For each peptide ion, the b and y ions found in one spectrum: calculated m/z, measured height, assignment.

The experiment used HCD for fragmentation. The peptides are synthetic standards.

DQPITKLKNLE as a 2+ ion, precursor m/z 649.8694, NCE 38
244.09:100.00 (b2)
845.51:40.99 (y7)
503.28:37.01 (y4)
261.14:22.00 (y2)
528.33:21.00 (y9 2+)
616.37:21.00 (y5)
744.46:18.99 (y6)
1055.65:18.99 (y9)
148.06:16.00 (y1)
341.15:13.00 (b3)
958.59:9.00 (y8)
375.19:7.00 (y3)
479.80:4.00 (y8 2+)
454.23:2.00 (b4)
555.28:1.00 (b5)

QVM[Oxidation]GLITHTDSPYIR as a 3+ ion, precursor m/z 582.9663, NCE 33
851.43:100.00 (y7)
635.35:99.02 (y5)
686.86:81.98 (y12 2+)
494.75:68.99 (y8 2+)
750.38:66.02 (y6)
545.28:62.01 (b5)
760.38:46.00 (y13 2+)
175.12:42.99 (y1)
601.81:41.99 (y10 2+)
988.48:37.99 (y8)
548.32:37.01 (y4)
1089.53:36.01 (y9)
228.13:23.00 (b2)
658.36:16.00 (b6)
1202.62:8.00 (y10)
274.66:7.00 (y4 2+)
451.27:6.00 (y3)
809.92:6.00 (y14 2+)
288.20:5.00 (y2)
499.26:4.00 (b9 2+)

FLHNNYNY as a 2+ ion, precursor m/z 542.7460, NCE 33
182.08:100.00 (y1)
626.30:83.01 (b5)
398.22:62.99 (b3)
789.37:49.00 (b6)
512.26:33.01 (b4)
903.41:21.00 (b7)
296.12:18.01 (y2)
313.66:8.00 (b5 2+)
412.67:6.00 (y6 2+)
395.19:5.00 (b6 2+)
261.16:3.00 (b2)

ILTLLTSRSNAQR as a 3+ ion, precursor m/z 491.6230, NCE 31
623.85:100.00 (y11 2+)
680.39:23.00 (y12 2+)
516.78:16.00 (y9 2+)
573.32:16.00 (y10 2+)
227.18:8.00 (b2)
460.24:8.00 (y8 2+)
175.12:4.00 (y1)
328.22:3.00 (b3)
409.71:2.00 (y7 2+)

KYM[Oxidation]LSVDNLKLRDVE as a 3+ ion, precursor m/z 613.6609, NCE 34
148.06:100.00 (y1)
631.34:62.08 (y5)
759.44:44.82 (y6)
661.36:22.41 (b11 2+)
700.89:18.96 (y12 2+)
493.79:17.23 (y8 2+)
518.26:17.23 (y4)
644.35:15.52 (y11 2+)
380.22:13.79 (y6 2+)
551.30:12.07 (y9 2+)
774.41:12.07 (y13 2+)
853.41:12.07 (b7)
855.94:12.07 (y14 2+)
436.76:8.62 (y7 2+)
552.29:8.62 (b4)
639.32:8.62 (b5)
872.52:8.62 (y7)
967.46:8.62 (b8)
1101.59:8.62 (y9)
292.17:6.90 (b2)
439.20:6.90 (b3)
738.39:6.90 (b6)
986.56:6.90 (y8)
600.83:5.17 (y10 2+)
796.93:5.17 (b13 2+)
1200.66:5.17 (y10)
320.16:3.45 (b5 2+)
846.46:3.45 (b14 2+)
1080.54:3.45 (b9)
1287.69:3.45 (y11)
540.77:1.72 (b9 2+)
604.82:1.72 (b10 2+)

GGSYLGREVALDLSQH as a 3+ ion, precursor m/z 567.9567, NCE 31
156.08:100.00 (y1)
612.82:72.02 (y11 2+)
599.28:60.99 (y5)
669.36:58.01 (y12 2+)
484.25:36.01 (y4)
371.17:34.01 (y3)
712.36:26.00 (y6)
783.40:23.00 (y7)
990.50:22.00 (b10)
750.89:18.01 (y13 2+)
820.39:16.00 (b8)
202.08:14.00 (b3)
919.46:11.00 (b9)
284.14:9.00 (y2)
794.41:9.00 (y14 2+)
365.15:7.00 (b4)
356.68:6.00 (y6 2+)
115.05:5.00 (b2)
478.23:5.00 (b5)
495.75:4.00 (b10 2+)
410.70:3.00 (b8 2+)
584.31:3.00 (y10 2+)
691.35:3.00 (b7)
1218.61:3.00 (b12)
186.09:2.00 (y3 2+)
552.30:2.00 (b11 2+)
666.35:2.00 (b13 2+)
1103.58:2.00 (b11)

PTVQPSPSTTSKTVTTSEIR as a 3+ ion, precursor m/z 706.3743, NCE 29
706.37:100.00 (y6)
846.44:34.01 (y16 2+)
754.40:12.00 (y14 2+)
426.23:8.00 (b4)
906.49:7.00 (y8)
199.11:6.00 (b2)
797.92:5.00 (y15 2+)
910.47:4.00 (y17 2+)
960.01:4.00 (y18 2+)
288.20:3.00 (y2)
298.18:3.00 (b3)
805.44:3.00 (y7)
175.12:2.00 (y1)
605.33:2.00 (y5)
915.46:2.00 (b18 2+)
656.84:1.00 (b13 2+)
895.45:1.00 (b9)
1121.62:1.00 (y10)
1222.66:1.00 (y11)

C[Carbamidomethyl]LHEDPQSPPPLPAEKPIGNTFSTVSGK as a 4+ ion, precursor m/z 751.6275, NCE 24
679.71:100.00 (y20 3+)
970.53:37.01 (y19 2+)
967.39:28.00 (b8)
922.00:22.00 (y18 2+)
647.35:21.00 (y19 3+)
816.93:21.00 (y16 2+)
1019.05:16.00 (y20 2+)
655.25:14.00 (b5)
751.40:13.00 (y22 3+)
484.20:11.00 (b8 2+)
880.36:9.00 (b7)
440.68:8.00 (b7 2+)
708.72:7.00 (y21 3+)
532.73:6.00 (b9 2+)
1062.57:5.00 (y21 2+)
544.96:4.00 (y16 3+)
581.25:3.00 (b10 2+)
1207.63:3.00 (y12)
291.17:2.00 (y3)
540.22:2.00 (b4)
604.32:2.00 (y12 2+)
686.32:2.00 (b12 2+)
411.18:1.00 (b3)
615.00:1.00 (y18 3+)
783.75:1.00 (y23 3+)
997.49:1.00 (y10)

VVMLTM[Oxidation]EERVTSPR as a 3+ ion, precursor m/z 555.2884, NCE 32
733.36:100.00 (y12 2+)
667.84:30.00 (y11 2+)
611.30:29.00 (y10 2+)
199.14:23.00 (b2)
782.89:16.00 (y13 2+)
560.77:5.00 (y9 2+)
175.12:4.00 (y1)
272.17:4.00 (y2)
422.74:4.00 (y7 2+)
330.18:3.00 (b3)
358.21:3.00 (y6 2+)
487.26:3.00 (y8 2+)
460.25:2.00 (y4)
559.32:2.00 (y5)

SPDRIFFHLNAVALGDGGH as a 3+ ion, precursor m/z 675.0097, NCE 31
156.08:100.00 (y1)
649.84:84.13 (b11 2+)
500.75:82.52 (b8 2+)
614.32:76.17 (b10 2+)
626.29:58.74 (y7)
863.44:58.74 (b7)
442.17:41.26 (y5)
557.30:36.50 (b9 2+)
699.37:34.91 (b12 2+)
910.44:34.91 (y10)
270.12:33.33 (y3)
734.89:33.33 (b13 2+)
555.25:28.56 (y6)
725.36:25.39 (y8)
1000.50:17.46 (b8)
796.39:15.87 (y9)
716.37:12.70 (b6)
213.10:11.11 (y2)
385.15:11.11 (y4)
877.45:9.52 (b16 2+)
1023.52:9.52 (y11)
934.48:7.93 (b18 2+)
580.79:6.35 (y12 2+)
791.43:6.35 (b14 2+)
456.22:4.76 (b4)
569.30:4.76 (b5)
285.16:3.17 (b5 2+)
905.97:3.17 (b17 2+)
1113.58:3.17 (b9)